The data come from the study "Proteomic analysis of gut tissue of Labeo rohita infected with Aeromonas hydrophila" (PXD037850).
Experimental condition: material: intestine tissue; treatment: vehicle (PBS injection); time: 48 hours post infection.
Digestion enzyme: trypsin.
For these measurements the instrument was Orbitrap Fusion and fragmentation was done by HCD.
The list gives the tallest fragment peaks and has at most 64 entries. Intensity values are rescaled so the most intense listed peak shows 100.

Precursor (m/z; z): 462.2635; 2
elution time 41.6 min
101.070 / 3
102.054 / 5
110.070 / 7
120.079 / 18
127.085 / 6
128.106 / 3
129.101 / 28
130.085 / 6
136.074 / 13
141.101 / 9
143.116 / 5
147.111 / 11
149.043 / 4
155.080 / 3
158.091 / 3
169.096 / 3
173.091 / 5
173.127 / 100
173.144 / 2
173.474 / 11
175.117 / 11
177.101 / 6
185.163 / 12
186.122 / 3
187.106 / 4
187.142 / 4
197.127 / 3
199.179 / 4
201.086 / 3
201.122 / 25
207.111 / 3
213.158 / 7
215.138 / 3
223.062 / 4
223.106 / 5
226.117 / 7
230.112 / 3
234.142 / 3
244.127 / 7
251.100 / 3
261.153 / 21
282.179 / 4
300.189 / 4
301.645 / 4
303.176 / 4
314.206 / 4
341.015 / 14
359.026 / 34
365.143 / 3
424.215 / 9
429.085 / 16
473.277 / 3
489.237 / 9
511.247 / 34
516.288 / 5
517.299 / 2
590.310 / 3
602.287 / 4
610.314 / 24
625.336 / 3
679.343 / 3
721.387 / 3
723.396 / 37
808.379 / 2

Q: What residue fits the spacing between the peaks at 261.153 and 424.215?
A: Observed difference: 163.062. Matching residue: tyrosine (Y). Residue mass: 163.063.

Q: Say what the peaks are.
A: 129.101 -> y1-18; 130.085 -> y1-17; 136.074 -> imm(Y); 147.111 -> y1; 169.096 -> internal VS-18; 173.127 -> a2; 185.163 -> internal IV-28; 187.106 -> internal VS; 201.122 -> b2; 213.158 -> internal IV; 223.106 -> internal SY-28; 244.127 -> y2-17; 251.100 -> internal SY; 261.153 -> y2; 282.179 -> internal IVS-18; 300.189 -> internal IVS; 314.206 -> b3; 365.143 -> internal SYN; 424.215 -> y3; 511.247 -> y4; 610.314 -> y5; 723.396 -> y6

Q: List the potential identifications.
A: SIIVSYNK - 99%

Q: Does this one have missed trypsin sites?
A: No missed sites.

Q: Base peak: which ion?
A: That's a2 at m/z 173.127, in other words the first 2 residues (SI), charge 1+, minus CO.

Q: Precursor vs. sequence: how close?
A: m/z calculated: 462.2635. Resulting error: +0.1 ppm.